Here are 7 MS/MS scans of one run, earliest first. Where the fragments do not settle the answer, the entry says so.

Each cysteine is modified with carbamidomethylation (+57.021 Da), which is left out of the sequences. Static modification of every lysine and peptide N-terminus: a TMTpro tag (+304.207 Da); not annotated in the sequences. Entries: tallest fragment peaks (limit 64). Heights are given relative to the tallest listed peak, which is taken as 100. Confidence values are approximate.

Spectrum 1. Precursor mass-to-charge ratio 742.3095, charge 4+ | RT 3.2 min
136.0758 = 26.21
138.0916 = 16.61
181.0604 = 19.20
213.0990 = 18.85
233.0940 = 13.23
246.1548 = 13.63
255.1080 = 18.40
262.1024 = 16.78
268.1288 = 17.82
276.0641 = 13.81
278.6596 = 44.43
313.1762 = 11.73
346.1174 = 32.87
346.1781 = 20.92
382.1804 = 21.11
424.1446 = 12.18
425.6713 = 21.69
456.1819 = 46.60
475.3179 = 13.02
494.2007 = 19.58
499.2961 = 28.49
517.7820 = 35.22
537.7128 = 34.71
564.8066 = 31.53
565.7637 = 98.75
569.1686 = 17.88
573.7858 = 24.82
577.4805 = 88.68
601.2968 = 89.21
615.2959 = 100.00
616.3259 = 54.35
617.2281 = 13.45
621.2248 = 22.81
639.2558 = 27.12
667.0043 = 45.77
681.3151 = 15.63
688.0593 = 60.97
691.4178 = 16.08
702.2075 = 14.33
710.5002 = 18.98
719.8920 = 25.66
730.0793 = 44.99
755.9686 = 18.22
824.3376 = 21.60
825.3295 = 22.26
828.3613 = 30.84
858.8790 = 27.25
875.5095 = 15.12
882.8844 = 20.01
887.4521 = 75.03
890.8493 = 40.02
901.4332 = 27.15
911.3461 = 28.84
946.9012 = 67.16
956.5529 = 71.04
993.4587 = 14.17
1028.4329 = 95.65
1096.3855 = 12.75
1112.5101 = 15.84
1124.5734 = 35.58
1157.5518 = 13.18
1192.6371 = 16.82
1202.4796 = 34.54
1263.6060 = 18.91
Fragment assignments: 911.3461 [y8]; 456.1819 [y8 2+]; 537.7128 [y9 2+ +Y]; 1202.4796 [y11 +AG]; 499.2961 [b2 +GH]; 278.6596 [b3 2+ +G]; 565.7637 [b8 2+]; 615.2959 [b9 2+ +V]; 346.1781 [y3-NH3]; 621.2248 [y5-NH3]; 1112.5101 [b8-H2O]; 136.0758 [immonium Y]
Proposed peptides:
1. GHGLCEDGVCVCDAGYSGEDCSTR selected as M+1: 75%

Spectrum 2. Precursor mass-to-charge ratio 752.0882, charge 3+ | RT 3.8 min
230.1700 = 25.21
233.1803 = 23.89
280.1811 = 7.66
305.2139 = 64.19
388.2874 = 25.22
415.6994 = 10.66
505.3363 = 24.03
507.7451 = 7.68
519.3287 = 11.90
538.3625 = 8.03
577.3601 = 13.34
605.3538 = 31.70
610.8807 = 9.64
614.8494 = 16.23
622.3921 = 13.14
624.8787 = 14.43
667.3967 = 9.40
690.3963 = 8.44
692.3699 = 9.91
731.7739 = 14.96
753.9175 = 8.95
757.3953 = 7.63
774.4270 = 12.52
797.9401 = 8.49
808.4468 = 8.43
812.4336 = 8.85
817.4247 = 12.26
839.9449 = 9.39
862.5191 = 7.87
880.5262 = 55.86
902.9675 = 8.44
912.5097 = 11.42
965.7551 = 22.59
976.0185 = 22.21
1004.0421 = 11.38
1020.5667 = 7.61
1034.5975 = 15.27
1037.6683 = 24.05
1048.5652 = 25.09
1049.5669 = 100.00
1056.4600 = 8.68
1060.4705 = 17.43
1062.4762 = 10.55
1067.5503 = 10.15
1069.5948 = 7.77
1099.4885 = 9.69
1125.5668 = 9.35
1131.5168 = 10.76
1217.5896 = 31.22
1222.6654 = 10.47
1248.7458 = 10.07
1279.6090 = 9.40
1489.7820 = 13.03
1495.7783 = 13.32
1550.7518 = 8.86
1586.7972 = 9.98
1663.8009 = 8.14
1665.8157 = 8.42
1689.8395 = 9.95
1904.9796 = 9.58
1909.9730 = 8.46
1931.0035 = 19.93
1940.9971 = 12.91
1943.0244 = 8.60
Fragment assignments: 1217.5896 [y7]; 605.3538 [b3 +SNV]; 519.3287 [b4 2+ +K]; 1248.7458 [b6 +PN]; 624.8787 [b6 2+]; 690.3963 [b7 2+ +M]; 577.3601 [a3]; 305.2139 [whole tag]
Proposed peptides:
1. SNVKPNMTCYK: 70%

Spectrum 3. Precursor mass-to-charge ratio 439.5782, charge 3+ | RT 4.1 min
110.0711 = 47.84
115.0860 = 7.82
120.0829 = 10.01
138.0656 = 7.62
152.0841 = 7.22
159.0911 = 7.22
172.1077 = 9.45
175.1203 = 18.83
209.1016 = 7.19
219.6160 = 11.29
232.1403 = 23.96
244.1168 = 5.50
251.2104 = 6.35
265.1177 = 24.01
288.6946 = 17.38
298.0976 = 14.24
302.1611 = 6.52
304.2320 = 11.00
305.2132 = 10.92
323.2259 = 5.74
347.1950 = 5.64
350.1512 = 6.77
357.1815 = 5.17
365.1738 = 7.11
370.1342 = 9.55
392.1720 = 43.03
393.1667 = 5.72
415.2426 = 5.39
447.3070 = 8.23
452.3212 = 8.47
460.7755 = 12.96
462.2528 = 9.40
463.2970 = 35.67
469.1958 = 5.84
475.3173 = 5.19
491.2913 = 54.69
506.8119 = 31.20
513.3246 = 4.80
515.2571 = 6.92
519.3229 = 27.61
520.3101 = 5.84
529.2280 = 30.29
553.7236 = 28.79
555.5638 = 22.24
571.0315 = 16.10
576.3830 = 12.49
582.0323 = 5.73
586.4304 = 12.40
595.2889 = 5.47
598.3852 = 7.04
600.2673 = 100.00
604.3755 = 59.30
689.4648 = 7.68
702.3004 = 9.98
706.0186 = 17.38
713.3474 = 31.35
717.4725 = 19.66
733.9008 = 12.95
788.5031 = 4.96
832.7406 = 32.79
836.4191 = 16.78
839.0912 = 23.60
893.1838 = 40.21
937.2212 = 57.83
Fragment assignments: 175.1203 [y1 +R]; 232.1403 [y2 +G]; 392.1720 [y3 +C]; 529.2280 [y4 +H]; 265.1177 [y4 2+]; 600.2673 [y5 +A]; 713.3474 [y6 +L]; 357.1815 [y6 2+]; 491.2913 [b1 +W]; 604.3755 [b2 +L]; 717.4725 [b3 +L]; 788.5031 [b4 +A]; 463.2970 [a1]; 576.3830 [a2]; 689.4648 [a3]; 209.1016 [internal AH]; 298.0976 [internal HC]; 110.0711 [immonium H]; 159.0911 [immonium W]; 305.2132 [whole tag]
Proposed peptides:
1. WLLAHCGR: 99%

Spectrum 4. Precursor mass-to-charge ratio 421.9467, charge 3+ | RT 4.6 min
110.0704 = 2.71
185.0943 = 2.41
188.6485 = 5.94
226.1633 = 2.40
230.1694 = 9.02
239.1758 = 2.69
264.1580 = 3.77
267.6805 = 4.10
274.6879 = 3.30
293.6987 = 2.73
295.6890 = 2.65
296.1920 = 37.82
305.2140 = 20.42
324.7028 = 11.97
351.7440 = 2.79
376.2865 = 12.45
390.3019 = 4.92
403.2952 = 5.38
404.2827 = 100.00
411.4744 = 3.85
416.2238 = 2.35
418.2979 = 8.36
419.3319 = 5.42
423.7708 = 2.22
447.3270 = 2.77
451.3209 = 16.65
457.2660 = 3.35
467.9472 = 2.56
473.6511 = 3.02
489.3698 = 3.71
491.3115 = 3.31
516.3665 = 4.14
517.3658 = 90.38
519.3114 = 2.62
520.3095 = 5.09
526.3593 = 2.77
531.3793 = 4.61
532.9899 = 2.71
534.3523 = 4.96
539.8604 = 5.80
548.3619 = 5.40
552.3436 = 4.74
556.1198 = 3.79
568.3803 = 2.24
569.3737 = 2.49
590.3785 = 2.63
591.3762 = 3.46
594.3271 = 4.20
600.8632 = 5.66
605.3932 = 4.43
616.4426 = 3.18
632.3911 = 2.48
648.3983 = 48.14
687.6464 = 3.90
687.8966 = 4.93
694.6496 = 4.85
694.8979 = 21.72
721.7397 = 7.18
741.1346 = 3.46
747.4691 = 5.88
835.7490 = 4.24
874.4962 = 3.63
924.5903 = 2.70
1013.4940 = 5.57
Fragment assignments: 451.3209 [y1 +K]; 226.1633 [y1 2+]; 534.3523 [y2 +T[Dehydrated]]; 267.6805 [y2 2+]; 591.3762 [y3 +G]; 296.1920 [y3 2+]; 648.3983 [y4 +G]; 324.7028 [y4 2+]; 747.4691 [y5 +V]; 404.2827 [b1 +V]; 517.3658 [b2 +L]; 376.2865 [a1]; 489.3698 [a2]; 305.2140 [whole tag]
Proposed peptides:
1. VLVGGT[Dehydrated]K: 90%

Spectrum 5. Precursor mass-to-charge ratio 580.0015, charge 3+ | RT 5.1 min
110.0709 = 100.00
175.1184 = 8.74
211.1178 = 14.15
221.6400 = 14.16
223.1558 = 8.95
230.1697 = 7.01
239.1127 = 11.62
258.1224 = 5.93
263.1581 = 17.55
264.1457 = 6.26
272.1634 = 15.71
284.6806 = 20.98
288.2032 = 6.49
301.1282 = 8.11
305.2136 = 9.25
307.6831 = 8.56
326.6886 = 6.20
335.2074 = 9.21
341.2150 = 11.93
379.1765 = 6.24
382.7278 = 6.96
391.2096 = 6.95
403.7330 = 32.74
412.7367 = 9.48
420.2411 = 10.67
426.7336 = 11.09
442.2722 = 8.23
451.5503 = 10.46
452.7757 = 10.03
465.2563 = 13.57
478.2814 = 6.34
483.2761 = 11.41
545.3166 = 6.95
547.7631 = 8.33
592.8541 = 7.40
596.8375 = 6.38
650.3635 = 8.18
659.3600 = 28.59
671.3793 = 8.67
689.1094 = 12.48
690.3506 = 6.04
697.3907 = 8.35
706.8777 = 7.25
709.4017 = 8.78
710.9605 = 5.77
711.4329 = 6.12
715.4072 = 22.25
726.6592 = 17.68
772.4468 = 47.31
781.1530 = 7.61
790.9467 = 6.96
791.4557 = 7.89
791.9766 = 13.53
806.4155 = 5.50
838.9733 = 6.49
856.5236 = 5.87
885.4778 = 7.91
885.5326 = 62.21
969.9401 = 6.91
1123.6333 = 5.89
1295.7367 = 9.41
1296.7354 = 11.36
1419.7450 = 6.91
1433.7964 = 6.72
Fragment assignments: 175.1184 [y1 +R]; 288.2032 [y2 +L]; 545.3166 [y4 +WA]; 659.3600 [y5 +N]; 772.4468 [y6 +L]; 885.5326 [y7 +L]; 1123.6333 [y9 +TH]; 1295.7367 [y11 +TA]; 442.2722 [b1 +H]; 221.6400 [b1 2+]; 272.1634 [b2 2+ +T]; 307.6831 [b3 2+ +A]; 715.4072 [b4 +T]; 426.7336 [b5 2+ +H]; 483.2761 [b6 2+ +L]; 596.8375 [b8 2+ +LN]; 263.1581 [b2-H2O 2+]; 697.3907 [b4-H2O]; 211.1178 [internal TH-CO]; 239.1127 [internal TH]; 258.1224 [internal WA]; 301.1282 [internal NW]; 341.2150 [internal LLN]; 110.0709 [immonium H]; 305.2136 [whole tag]; 1296.7354 [y11 isotope]
Proposed peptides:
1. HTATHLLNWALR selected as M+1: 99%

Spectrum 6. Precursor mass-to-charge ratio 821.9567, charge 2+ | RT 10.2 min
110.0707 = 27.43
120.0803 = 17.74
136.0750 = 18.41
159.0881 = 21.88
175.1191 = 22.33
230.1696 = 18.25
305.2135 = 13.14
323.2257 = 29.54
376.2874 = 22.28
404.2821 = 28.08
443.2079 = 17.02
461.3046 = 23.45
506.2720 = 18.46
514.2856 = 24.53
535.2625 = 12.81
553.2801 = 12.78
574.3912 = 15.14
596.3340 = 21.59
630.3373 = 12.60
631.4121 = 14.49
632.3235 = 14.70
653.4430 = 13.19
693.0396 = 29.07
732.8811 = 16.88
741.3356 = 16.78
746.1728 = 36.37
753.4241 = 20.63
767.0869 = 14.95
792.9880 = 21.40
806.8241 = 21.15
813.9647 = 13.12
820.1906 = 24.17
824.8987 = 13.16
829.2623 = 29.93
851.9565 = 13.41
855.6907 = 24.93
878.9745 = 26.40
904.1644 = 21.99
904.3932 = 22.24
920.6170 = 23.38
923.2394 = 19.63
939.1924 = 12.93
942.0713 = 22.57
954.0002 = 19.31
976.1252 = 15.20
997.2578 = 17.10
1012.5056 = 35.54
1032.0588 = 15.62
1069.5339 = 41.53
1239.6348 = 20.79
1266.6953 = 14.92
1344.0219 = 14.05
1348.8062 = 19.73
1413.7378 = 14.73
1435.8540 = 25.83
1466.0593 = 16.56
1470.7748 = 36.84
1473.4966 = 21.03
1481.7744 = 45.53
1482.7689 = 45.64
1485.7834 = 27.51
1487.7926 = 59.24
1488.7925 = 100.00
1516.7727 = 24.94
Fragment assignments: 175.1191 [y1 +R]; 630.3373 [y6]; 1012.5056 [y10]; 1069.5339 [y11 +G]; 535.2625 [y11 2+]; 1239.6348 [y13 +GL]; 404.2821 [b1 +V]; 461.3046 [b2 +G]; 574.3912 [b3 +L]; 631.4121 [b4 +G]; 443.2079 [y4-NH3]; 376.2874 [a1]; 305.2135 [whole tag]
Proposed peptides:
1. VGLGPGPMGLMGPR: 75%

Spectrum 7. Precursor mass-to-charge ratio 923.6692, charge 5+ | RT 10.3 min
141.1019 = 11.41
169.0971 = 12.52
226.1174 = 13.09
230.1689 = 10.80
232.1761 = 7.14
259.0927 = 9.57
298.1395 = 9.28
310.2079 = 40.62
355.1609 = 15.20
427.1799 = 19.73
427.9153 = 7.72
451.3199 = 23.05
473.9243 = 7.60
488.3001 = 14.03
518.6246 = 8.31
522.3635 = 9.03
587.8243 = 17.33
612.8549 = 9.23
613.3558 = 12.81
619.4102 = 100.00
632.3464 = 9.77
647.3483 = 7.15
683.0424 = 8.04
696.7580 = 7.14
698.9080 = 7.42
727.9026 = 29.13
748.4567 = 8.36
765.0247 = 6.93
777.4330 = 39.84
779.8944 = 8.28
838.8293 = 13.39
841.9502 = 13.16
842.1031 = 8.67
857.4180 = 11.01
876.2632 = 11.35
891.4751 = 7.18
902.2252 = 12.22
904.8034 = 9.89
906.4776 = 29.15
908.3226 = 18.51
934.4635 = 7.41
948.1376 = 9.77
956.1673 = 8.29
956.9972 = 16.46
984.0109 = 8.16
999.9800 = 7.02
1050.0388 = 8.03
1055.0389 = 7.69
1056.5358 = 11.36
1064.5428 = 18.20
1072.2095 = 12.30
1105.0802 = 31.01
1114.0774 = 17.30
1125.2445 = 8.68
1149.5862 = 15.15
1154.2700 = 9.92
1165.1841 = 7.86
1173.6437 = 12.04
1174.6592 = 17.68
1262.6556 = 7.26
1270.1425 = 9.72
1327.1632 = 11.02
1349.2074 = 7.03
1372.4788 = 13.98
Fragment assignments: 451.3199 [y1 +K]; 522.3635 [y2 +A]; 619.4102 [y3 +P]; 310.2079 [y3 2+]; 748.4567 [y4 +E]; 1173.6437 [y8]; 612.8549 [b5 2+]; 727.9026 [b7 2+ +TE]; 777.4330 [b8 2+ +V]; 841.9502 [b9 2+ +E]; 906.4776 [b10 2+ +E]; 956.9972 [b11 2+ +T]; 1064.5428 [b14 2+ +AGS]; 1114.0774 [b15 2+ +V]; 1262.6556 [b18 2+ +PAE]; 1327.1632 [b19 2+ +E]; 984.0109 [b12-NH3 2+]; 1105.0802 [b15-H2O 2+]; 141.1019 [internal PA-CO]; 169.0971 [internal PA]; 226.1174 [internal PQ]; 259.0927 [internal EE]; 298.1395 [internal PAE]; 355.1609 [internal EPQ]; 427.1799 [internal PAEE]; 613.3558 [b5 2+ isotope]
Proposed peptides:
1. TEEQKTEVEETAGSVPAEELVEMDAEPQEAEPAK selected as M+1: 90%

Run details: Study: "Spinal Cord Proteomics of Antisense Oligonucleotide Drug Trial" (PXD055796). Sample origin: Homo sapiens. Post-mortem spinal cord tissue from C9orf72 ALS patients treated with the antisense oligonucleotide BIIB078, untreated C9orf72 ALS cases and controls was profiled by global proteomics to assess target engagement and proteome changes. Samples were TMT-multiplexed in two batches, each fractionated offline by high-pH reversed-phase chromatography. Experimental condition: run type: fraction series; material: spinal cord tissue; extract: high-pH reversed-phase peptide fraction; fraction: 28. Protease for the digest: trypsin. Tandem mass spectra were obtained on Orbitrap Astral by means of HCD fragmentation.